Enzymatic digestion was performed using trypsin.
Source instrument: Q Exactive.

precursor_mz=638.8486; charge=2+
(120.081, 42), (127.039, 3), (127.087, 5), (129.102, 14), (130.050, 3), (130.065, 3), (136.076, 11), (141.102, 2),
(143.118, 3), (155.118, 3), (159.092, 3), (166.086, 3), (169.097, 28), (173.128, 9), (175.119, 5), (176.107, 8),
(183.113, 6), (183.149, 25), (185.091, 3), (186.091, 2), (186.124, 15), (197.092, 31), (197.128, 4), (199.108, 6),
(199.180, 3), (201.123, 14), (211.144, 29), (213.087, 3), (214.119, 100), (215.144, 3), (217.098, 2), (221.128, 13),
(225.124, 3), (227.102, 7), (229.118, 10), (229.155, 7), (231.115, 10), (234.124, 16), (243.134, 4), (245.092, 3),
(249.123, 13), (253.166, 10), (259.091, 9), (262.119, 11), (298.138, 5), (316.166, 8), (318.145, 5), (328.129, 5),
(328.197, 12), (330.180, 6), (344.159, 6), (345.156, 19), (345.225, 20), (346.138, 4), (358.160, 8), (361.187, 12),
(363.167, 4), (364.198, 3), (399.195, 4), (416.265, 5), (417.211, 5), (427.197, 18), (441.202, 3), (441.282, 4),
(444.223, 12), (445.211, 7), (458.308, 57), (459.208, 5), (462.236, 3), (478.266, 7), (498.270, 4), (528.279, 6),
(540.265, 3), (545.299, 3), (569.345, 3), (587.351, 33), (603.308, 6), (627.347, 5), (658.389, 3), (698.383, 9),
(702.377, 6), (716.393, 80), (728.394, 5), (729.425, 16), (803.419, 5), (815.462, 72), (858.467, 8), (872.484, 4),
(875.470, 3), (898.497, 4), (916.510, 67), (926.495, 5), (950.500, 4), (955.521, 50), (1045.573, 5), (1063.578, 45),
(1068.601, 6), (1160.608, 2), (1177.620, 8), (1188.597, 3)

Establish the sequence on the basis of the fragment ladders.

In neutral form, the 2+ precursor at m/z 638.8486 has a mass of 1275.683 Da.

The y-ion series, read from the C-terminus, with a start of 19.018 (water plus a proton):
y(n) 345.225: +326.207 = an unread stretch
y(n) 458.308: +113.083 = L/I
y(n) 587.351: +129.043 = E
y(n) 716.393: +129.042 = E
y(n) 815.462: +99.069 = V
y(n) 916.510: +101.048 = T
y(n) 1063.578: +147.068 = F
y(n) 1177.620: +114.042 = N
Last y ion to whole peptide (MH+): 99.07 = V

b series, N-terminal residue first, counted from a proton (1.007):
b2 214.119: +213.112 = a gap, perhaps G + R, or N + V
b3 361.187: +147.068 = F
b4 462.236: +101.049 = T

That gives VNFTVEEL[326.207]; these steps do not settle the rest. Each L may be isoleucine.

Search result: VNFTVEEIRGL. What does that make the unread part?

326.207 Da is RGL, whose residues add up to 326.207.
Total: 1275.682 Da calculated, 1275.683 Da from the precursor.

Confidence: 0.99
Ions assigned: 214.119 -> b2+; 716.393 -> y6+; 815.462 -> y7+; 916.510 -> y8+; 458.308 -> y4+; 1063.578 -> y9+; 120.081 -> imm(F); 587.351 -> y5+; 197.092 -> b2-NH3+; 345.225 -> y3+; 345.156 -> int(NFT-H2O); 234.124 -> int(NF-CO); 186.124 -> a2+; 201.123 -> int(TV); 221.128 -> int(FT-CO); 249.123 -> int(FT); 328.197 -> y3-NH3+; 444.223 -> b4-H2O+; 361.187 -> b3+; 262.119 -> int(NF); 231.115 -> int(FT-H2O); 229.118 -> int(VE); 259.091 -> int(EE); 173.128 -> int(TV-CO); 698.383 -> y6-H2O+; 1177.620 -> y10+; 358.160 -> int(VEE); 445.211 -> b4-NH3+; 528.279 -> int(EEIR); 183.113 -> int(TV-H2O); 344.159 -> b3-NH3+; 459.208 -> int(TVEE); 1045.573 -> y9-H2O+; 243.134 -> int(EI); 898.497 -> y8-H2O+; 363.167 -> int(NFT); 441.282 -> y4-NH3+; 569.345 -> y5-H2O+; 225.124 -> int(EI-H2O); 462.236 -> b4+